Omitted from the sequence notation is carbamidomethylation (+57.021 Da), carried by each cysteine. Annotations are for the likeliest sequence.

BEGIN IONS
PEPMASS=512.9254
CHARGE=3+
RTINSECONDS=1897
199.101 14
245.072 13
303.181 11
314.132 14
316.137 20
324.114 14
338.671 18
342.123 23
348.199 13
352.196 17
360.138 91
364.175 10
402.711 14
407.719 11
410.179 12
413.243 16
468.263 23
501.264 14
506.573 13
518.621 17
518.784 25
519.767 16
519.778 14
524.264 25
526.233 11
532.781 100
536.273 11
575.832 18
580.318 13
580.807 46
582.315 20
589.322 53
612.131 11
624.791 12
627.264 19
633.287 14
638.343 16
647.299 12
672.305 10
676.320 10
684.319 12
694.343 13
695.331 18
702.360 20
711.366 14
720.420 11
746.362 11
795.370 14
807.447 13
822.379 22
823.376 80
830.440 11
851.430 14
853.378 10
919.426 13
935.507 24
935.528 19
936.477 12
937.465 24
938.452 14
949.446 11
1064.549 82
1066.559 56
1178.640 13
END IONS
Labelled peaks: 360.138 is y3 +PED, 720.420 is b6, 807.447 is b7 +S, 935.507 is b8 +Q, 468.263 is b8^2, 1064.549 is b9 +E, 532.781 is b9^2, 589.322 is b10^2 +L, 702.360 is b12^2 +PE, 245.072 is y2-H2O, 342.123 is y3-H2O, 352.196 is b6-NH3^2, 524.264 is b9-NH3^2, 580.318 is b10-H2O^2, 580.807 is b10-NH3^2, 348.199 is internal PHL
Putative peptide: IKPHLMSQELPED - secure
Modified residues: none | Formula: C67H109N17O22S | Mass error: -7.2 ppm | Backbone bonds with an ion: 6 of 12 | Protein: Protein disulfide-isomerase (P4HB, P07237) | Residues: 351-363 | Measured neutral mass: 1535.754 Da | Order not fixed by the main ion series: I1-M6, P11-E12

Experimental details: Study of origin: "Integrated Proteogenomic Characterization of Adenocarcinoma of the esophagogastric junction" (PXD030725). Sample organism: Homo sapiens. Sample conditions: material: esophagogastric junction tissue. Enzymatic digestion was performed using trypsin. The measurements were made on autoflex.